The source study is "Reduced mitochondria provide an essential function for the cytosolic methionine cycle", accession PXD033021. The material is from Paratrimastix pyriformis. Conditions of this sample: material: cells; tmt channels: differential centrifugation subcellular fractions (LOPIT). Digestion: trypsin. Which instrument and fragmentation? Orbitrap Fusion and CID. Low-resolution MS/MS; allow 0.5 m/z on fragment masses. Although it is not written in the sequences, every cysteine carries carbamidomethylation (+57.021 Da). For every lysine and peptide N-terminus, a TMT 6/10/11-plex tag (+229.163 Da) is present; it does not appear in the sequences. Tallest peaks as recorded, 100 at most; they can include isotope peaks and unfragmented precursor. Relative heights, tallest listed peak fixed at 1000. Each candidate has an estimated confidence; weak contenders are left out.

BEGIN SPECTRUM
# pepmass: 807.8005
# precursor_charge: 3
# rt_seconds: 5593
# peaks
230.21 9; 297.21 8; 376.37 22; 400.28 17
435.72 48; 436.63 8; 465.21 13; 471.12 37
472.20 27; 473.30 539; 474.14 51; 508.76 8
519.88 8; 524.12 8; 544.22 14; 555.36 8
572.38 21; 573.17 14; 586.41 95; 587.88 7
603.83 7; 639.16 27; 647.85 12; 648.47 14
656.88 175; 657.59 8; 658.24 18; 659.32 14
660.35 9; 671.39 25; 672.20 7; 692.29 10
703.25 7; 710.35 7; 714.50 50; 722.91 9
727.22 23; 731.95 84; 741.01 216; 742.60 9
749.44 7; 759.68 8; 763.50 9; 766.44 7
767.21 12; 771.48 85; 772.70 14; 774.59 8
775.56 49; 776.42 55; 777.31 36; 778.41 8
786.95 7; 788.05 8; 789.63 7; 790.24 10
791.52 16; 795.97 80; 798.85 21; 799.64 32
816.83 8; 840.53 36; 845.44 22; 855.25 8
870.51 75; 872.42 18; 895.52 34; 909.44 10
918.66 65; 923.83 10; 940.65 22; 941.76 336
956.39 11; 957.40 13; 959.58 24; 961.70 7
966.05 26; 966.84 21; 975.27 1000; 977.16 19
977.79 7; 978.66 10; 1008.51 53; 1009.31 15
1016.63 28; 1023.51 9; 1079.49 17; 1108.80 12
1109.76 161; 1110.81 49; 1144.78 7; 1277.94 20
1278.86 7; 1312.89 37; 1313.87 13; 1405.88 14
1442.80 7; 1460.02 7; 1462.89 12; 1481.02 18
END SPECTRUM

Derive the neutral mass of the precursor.
2420.380 Da [(m/z − 1.00728) × 3].

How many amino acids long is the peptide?
It has 20 residues.

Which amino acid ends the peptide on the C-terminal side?
That is lysine (K).

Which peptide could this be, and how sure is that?
LTQVQAAPAPAQGSTGQLPK
Chance of being right: 99%

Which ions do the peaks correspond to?
376.37: y1, 473.30: y2, 586.41: y3, 714.50: y4, 771.48: y5, 959.58: y7, 1016.63: y8, 1312.89: y11, 656.88: y11²⁺, 741.01: y13²⁺, 776.42: y14²⁺, 572.38: b3, 671.39: b4, 799.64: b5, 870.51: b6, 941.76: b7, 1109.76: b9, 775.56: b14²⁺, 918.66: b17²⁺, 975.27: b18²⁺, 845.44: b16-H2O²⁺, 966.05: b18-H2O²⁺, 731.95: b13²⁺ or y13-H2O²⁺, 474.14: y2 iso1, 672.20: b4 iso1, 1110.81: b9 iso1, 1313.87: y11 iso1

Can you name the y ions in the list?
y1, y2, y3, y4, y5, y7, y8, y11, y13 and y14.